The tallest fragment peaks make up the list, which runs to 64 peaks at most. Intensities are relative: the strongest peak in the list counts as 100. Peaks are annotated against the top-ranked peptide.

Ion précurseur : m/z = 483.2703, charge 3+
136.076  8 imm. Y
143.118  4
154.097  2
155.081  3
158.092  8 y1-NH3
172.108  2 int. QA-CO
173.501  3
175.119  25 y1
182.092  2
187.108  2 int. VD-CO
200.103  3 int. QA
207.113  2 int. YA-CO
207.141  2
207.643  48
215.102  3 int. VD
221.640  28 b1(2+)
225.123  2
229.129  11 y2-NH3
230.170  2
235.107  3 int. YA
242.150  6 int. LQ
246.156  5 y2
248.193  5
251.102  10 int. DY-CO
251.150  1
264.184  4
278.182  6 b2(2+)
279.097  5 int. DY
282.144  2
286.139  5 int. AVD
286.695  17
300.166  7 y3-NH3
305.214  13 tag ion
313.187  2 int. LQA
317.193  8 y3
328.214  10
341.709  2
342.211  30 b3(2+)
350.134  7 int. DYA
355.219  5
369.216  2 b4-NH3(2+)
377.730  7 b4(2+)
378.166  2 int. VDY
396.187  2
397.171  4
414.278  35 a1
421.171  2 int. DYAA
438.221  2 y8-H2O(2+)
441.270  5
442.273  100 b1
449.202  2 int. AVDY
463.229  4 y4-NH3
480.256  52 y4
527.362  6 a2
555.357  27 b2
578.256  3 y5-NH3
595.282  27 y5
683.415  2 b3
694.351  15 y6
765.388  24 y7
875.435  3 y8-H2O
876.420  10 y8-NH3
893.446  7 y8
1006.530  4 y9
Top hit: [TMTpro]-HLQAVDYAAR
Conf.: 0.99
Alternative assignments: none in contention
PTMs: a TMTpro tag on the N-terminus
Formula: C58[13C]7H103N17[15N]2O18
Calculated mass: 1446.7904 Da
Precursor error: -0.9 ppm
Share of listed intensity explained: 81%
Source protein: Synaptic vesicle glycoprotein 2A (Sv2a, Q02563)
Residues: 474-483
Organism: Rattus norvegicus
Order not fixed by the main ion series: none

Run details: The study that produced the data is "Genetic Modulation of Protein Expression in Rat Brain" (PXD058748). The sample was taken from Rattus norvegicus. The sample: material: whole brain. Protein digestion was performed with trypsin. The instrument in this experiment was Orbitrap Fusion; ions were fragmented by HCD.